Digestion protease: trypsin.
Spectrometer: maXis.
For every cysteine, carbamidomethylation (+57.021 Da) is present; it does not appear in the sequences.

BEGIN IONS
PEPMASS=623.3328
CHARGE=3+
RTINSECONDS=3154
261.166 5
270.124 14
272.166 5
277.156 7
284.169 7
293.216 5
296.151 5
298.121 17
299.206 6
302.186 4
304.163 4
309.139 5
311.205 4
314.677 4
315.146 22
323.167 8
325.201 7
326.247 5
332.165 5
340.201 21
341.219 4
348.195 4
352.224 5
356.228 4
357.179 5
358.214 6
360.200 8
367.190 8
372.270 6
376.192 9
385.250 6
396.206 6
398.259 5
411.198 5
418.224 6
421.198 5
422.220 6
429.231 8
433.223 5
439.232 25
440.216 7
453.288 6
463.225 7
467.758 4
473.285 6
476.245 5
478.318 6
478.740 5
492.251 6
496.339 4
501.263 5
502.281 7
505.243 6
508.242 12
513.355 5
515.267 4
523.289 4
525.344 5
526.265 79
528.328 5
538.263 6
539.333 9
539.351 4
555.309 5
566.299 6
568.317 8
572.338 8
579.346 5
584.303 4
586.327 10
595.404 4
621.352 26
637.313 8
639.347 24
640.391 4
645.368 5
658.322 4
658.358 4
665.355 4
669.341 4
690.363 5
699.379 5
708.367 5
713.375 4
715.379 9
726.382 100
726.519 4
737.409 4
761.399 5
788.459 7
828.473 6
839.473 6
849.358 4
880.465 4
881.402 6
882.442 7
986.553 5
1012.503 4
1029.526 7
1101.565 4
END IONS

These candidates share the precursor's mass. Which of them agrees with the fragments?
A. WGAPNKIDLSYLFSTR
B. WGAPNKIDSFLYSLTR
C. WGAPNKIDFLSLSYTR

The answer is WGAPNKIDFLSLSYTR, option C. The b and y ions that match come to 3 for A, 4 for B and 11 for C.

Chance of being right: 0.99
Fragment annotation: 439.232 = y3 | 526.265 = y4 | 639.347 = y5 | 726.382 = y6 | 839.473 = y7 | 1101.565 = y9 | 315.146 = b3 | 882.442 = b8 | 1029.526 = b9 | 515.267 = b9 2+ | 715.379 = b13 2+ | 708.367 = y6-H2O | 637.313 = b6-NH3 | 433.223 = b8-NH3 2+ | 1012.503 = b9-NH3 | 340.201 = PNK internal | 348.195 = FLS internal | 356.228 = NKI internal | 453.288 = PNKI internal | 463.225 = DFLS internal